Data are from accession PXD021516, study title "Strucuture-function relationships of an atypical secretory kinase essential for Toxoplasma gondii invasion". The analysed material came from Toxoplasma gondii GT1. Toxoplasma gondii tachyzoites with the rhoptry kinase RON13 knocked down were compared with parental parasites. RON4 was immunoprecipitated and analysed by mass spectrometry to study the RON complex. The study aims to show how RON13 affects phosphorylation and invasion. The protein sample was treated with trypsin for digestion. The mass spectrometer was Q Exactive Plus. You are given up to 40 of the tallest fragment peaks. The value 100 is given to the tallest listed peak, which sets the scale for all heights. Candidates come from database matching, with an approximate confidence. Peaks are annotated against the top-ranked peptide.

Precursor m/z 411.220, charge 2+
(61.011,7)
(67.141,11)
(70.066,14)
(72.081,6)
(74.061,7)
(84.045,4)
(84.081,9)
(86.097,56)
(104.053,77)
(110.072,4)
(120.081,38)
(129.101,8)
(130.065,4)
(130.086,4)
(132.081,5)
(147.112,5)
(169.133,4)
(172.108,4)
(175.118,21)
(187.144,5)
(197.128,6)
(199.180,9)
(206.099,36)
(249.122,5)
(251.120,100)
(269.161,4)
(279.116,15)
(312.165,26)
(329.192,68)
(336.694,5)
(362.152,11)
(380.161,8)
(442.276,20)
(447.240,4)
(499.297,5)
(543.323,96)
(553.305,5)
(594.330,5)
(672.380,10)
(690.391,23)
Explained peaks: 175.118 (y1 +R) | 329.192 (y3 +PG) | 442.276 (y4 +I) | 543.323 (y5 +T) | 690.391 (y6 +F) | 279.116 (b2 +MF) | 380.161 (b3 +T) | 312.165 (y3-NH3) | 672.380 (y6-H2O) | 336.694 (y6-H2O++) | 362.152 (b3-H2O) | 251.120 (a2) | 249.122 (internal FT) | 70.066 (Imm-P) | 74.061 (Imm-T) | 86.097 (Imm-L/I) | 104.053 (Imm-M) | 120.081 (Imm-F)
Suggested sequence: MFTIPGR (almost certain)
Mods: none
Calculated mass: 820.4265 Da
Bonds covered: 5 of 6
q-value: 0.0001